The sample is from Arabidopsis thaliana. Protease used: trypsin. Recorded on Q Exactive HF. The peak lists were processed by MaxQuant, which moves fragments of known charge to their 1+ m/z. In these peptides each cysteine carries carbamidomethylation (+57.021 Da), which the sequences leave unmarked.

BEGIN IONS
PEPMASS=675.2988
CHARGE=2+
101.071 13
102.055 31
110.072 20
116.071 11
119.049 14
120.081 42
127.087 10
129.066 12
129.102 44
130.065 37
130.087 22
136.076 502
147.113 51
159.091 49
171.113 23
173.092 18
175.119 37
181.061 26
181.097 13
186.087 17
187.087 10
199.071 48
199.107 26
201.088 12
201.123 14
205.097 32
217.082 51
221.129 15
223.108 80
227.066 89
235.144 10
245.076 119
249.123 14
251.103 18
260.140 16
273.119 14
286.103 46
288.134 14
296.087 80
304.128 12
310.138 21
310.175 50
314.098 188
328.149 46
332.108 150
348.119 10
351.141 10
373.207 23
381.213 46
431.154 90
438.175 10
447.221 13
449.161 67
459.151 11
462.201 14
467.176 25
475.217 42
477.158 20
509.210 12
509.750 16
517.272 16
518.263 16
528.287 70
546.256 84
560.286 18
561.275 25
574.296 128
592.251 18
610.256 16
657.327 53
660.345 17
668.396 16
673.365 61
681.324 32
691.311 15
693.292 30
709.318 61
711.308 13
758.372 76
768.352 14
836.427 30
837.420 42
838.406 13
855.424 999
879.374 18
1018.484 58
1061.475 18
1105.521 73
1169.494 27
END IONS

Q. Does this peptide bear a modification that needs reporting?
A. No, none.

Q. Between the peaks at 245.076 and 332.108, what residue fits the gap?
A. That is a gap of 87.032, so it matches serine (S) (residue mass 87.032).

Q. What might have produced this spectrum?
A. EDSYPTEFAYK
Conf.: near certain

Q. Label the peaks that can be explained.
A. y(1) at 147.113 | y(2) at 310.175 | y(3) at 381.213 | y(4) at 528.287 | y(5) at 657.327 | y(6) at 758.372 | y(7) at 855.424 | y(8) at 1018.484 | y(8)++ at 509.750 | y(9) at 1105.521 | b(2) at 245.076 | b(3) at 332.108 | y(1)-H2O at 129.102 | y(1)-NH3 at 130.087 | y(7)-H2O at 837.420 | b(2)-H2O at 227.066 | b(3)-H2O at 314.098 | b(4)-H2O at 477.158 | a(1) at 102.055 | a(2) at 217.082 | PT-CO internal at 171.113 | PT-H2O internal at 181.097 | PT internal at 199.107 | SY-CO internal at 223.108 | SY internal at 251.103 | PTE-H2O internal at 310.138 | PTE internal at 328.149 | PTEF internal at 475.217 | PTEFA internal at 546.256 | PTEFAY internal at 709.318 | imm F at 120.081 | imm Y at 136.076